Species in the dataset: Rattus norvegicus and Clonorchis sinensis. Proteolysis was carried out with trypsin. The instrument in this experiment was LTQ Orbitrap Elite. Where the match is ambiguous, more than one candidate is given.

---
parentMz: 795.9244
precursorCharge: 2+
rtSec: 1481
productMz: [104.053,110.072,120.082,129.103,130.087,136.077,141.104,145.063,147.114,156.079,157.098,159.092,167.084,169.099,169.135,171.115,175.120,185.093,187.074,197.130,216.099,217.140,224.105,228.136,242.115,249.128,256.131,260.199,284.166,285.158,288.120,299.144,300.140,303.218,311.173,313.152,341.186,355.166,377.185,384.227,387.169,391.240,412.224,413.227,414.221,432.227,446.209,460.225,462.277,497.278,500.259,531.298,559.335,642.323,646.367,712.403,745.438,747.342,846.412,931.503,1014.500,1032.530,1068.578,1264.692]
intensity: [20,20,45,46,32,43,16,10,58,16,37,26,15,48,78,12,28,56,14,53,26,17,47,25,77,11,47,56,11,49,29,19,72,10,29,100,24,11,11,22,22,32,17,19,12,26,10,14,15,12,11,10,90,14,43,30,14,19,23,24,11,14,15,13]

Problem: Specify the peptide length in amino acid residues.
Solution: 16 residues.

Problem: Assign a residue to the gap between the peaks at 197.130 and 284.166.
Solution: Difference 87.036, in line with serine (S) (residue mass 87.032).

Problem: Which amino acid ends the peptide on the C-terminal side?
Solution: Lysine (K)

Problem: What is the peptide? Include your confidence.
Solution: VPSGAFTGEVSPAMLK (near certain, 99%)

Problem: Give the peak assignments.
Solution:
y1	147.114
y2	260.199
y3	391.240
y4	462.277
y5	559.335
y6	646.367
y7	745.438
y9	931.503
y10	1032.530
b2	197.130
b3	284.166
b4	341.186
b5	412.224
b9	846.412
y1-H2O	129.103
y1-NH3	130.087
b7-H2O	642.323
b11-H2O	1014.500
a2	169.135
a5	384.227
internal SGA	216.099
internal PSG-H2O	224.105
internal PSG	242.115
internal SPA	256.131
internal TGE	288.120
internal PAM	300.140
internal PSGA	313.152
internal GAFT	377.185
internal PAML	413.227
internal PSGAF	460.225
immonium M	104.053
immonium F	120.082

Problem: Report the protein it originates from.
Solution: Triosephosphate isomerase (CSKR_103624, A0A8T1LZ32, Clonorchis sinensis), residues 70 to 85 (other genes whose proteins hold it: 1).

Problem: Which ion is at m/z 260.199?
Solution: m/z 260.199 is y2: the last 2 residues (LK), charge 1+.

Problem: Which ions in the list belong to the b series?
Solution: b2, b3, b4, b5 and b9.